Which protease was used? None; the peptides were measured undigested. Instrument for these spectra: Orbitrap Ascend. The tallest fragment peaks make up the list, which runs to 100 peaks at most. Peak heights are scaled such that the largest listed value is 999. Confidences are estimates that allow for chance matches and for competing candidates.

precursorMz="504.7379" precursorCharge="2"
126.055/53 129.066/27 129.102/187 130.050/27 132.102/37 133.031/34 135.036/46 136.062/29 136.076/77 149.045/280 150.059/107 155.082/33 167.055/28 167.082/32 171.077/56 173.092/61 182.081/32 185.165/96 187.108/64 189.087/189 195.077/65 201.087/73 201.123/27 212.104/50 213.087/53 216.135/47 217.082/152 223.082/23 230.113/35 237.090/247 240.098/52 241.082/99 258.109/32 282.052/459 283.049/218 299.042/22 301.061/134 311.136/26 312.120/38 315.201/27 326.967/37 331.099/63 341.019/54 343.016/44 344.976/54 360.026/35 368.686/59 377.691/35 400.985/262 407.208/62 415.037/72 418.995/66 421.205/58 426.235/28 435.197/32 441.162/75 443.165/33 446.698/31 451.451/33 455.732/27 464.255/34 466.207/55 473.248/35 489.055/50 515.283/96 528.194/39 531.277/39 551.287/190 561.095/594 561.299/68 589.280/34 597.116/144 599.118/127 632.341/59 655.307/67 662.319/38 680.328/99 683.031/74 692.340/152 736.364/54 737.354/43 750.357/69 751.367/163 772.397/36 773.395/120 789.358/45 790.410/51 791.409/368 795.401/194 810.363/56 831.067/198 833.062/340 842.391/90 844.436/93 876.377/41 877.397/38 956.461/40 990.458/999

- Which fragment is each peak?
  y2 237.090, y5 551.287, y7 751.367, y1 150.059, b2-NH3 241.082, y6 680.328, b8-NH3 842.391, b4-NH3 441.162, b6-H2O 655.307, b8-H2O(2+) 421.205, b2-H2O 240.098, b5-NH3 528.194, b3-NH3 312.120, y6-H2O 662.319, b7-H2O(2+) 377.691, a2 230.113, y4 464.255, b2 258.109, b3-H2O 311.136

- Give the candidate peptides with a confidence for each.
  QEAESKVSM (prob. 99%)

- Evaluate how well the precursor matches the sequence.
  Against the calculated m/z of 504.7370, the error is +1.9 ppm.

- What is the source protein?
  Centrosome-associated protein ALMS1 (ALMS1, Q8TCU4), residues 2364 to 2372.

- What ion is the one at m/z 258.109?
  m/z 258.109 corresponds to b2, i.e. the first 2 residues (QE), charge 1+.